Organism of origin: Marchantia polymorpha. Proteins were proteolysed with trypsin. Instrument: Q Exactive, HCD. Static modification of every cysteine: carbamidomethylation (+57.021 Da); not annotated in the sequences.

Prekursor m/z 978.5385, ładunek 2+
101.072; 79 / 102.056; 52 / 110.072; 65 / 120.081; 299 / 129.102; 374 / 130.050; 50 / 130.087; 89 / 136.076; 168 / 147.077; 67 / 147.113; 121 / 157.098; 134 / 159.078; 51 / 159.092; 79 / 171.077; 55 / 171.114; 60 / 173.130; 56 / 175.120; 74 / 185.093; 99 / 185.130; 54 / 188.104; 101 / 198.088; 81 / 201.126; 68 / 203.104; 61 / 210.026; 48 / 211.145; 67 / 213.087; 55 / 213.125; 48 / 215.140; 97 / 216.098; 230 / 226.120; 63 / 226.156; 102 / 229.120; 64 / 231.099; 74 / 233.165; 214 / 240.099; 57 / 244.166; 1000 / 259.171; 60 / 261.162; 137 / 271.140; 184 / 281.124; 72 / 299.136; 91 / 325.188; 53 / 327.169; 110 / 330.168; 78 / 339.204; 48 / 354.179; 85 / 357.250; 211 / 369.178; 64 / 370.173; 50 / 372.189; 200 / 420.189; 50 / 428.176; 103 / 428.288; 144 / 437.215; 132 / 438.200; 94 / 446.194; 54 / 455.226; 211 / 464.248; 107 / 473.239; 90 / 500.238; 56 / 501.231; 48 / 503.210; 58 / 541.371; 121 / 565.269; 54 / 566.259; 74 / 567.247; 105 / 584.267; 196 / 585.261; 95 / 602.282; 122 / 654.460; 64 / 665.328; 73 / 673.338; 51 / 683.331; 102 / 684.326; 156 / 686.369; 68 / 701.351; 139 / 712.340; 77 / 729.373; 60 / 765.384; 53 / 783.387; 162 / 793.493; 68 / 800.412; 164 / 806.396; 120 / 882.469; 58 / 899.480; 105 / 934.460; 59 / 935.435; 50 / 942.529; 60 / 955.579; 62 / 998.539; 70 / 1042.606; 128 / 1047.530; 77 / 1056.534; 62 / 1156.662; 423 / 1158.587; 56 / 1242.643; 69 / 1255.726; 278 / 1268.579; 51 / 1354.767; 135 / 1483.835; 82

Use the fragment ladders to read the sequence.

The precursor at m/z 978.5385, charge 2+, has a neutral mass of 1955.062 Da.

y ladder from the C-terminus, baseline water + proton = 19.018:
y1 147.113: +128.095 = K
y2 244.166: +97.053 = P
y3 357.250: +113.084 = L/I
y4 428.288: +71.038 = A
y5 541.371: +113.083 = L/I
y6 654.460: +113.089 = L/I
y 955.579: +301.119 = perhaps D + W (order unknown)
y 1042.606: +87.027 = S
y 1156.662: +114.056 = N
y 1255.726: +99.064 = V
y 1483.835: +228.109 = perhaps D + L/I, or E + V, or M + P (order unknown)
What is left from the last y ion to MH+: 472.23 = an unread stretch

b ions, from the N-terminus, starting at a proton (1.007):
b 157.098: +156.091 = perhaps R, or G + V (order unknown)
b 271.140: +114.042 = N
b 372.189: +101.049 = T
b 473.239: +101.050 = T
b 602.282: +129.043 = E
b 701.351: +99.069 = V
b 800.412: +99.061 = V

That gives [gap 156.091]NTTEVVNS[gap 301.119]LLALPK; these steps do not settle the rest. L = Leu or Ile.

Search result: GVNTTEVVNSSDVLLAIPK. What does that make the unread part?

GV weighs 156.090, for the gap of 156.091.
SDV weighs 301.127, for the gap of 301.119.
Total: 1955.058 Da calculated, 1955.062 Da from the precursor.

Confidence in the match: 99%
Assignments: y2 at 244.166, y11 at 1156.662, a2 at 129.102, y12 at 1255.726, NT internal at 216.098, y3 at 357.250, b5-18 at 455.226, b4 at 372.189, b6-18 at 584.267, b3 at 271.140, b8 at 800.412, b8-17 at 783.387, b7-17 at 684.326, y4 at 428.288, b7 at 701.351, b2 at 157.098, y10 at 1042.606, b6 at 602.282, y5 at 541.371, y1 at 147.113, y2-18 at 226.156, b7-18 at 683.331, NT-28 internal at 188.104, TT-18 internal at 185.093, b6-17 at 585.261, b5 at 473.239, y1-17 at 130.087, b4-18 at 354.179, y14 at 1483.835, NT-18 internal at 198.088, TEV internal at 330.168, TE internal at 231.099, EV-28 internal at 201.126, IP internal at 211.145, y6 at 654.460, EV internal at 229.120, y9 at 955.579, TT internal at 203.104, TE-18 internal at 213.087, LA internal at 185.130, E immonium at 102.056